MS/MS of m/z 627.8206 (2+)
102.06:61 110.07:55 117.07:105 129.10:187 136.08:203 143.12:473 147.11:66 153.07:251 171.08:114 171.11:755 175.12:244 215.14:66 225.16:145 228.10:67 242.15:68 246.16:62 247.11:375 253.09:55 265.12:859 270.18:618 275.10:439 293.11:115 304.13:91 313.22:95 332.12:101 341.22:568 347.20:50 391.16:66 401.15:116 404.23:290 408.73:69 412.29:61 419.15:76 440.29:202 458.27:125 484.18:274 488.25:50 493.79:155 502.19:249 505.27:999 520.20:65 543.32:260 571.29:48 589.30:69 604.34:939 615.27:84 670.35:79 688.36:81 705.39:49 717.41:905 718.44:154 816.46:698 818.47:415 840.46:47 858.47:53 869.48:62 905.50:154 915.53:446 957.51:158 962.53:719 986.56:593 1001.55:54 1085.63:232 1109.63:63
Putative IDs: {"EYGSTLVTGTAR": 0.99}
PTMs: none; Monoisotopic mass: 1253.6252 Da; Intensity explained: 38%; From protein: Propionyl-CoA carboxylase beta chain (accD, Q0RL03); Location: 347-358; Species: Frankia alni; Neutral mass: 1253.627 Da
Peaks accounted for: 102.06 a1; 136.08 imm. Y; 175.12 y1; 246.16 y2; 265.12 a2; 275.10 b2-H2O; 293.11 b2; 332.12 b3-H2O; 347.20 y3; 404.23 y4; 419.15 b4-H2O; 488.25 y5-NH3; 505.27 y5; 520.20 b5-H2O; 604.34 y6; 818.47 y8; 905.50 y9; 962.53 y10
Likely interfering peptide: AVVAVVGERLDK [z=2] - 147.11 y1; 171.11 b2; 270.18 b3; 341.22 b4; 440.29 b5; 816.46 y7; 915.53 y8; 986.56 y9; 1085.63 y10; 1109.63 b11

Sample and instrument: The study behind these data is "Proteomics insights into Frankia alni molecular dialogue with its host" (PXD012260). The sample analysed here came from Frankia alni ACN14a. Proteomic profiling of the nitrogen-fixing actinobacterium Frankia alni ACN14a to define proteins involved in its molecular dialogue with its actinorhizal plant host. Cleavage enzyme: trypsin. The instrument was Q Exactive.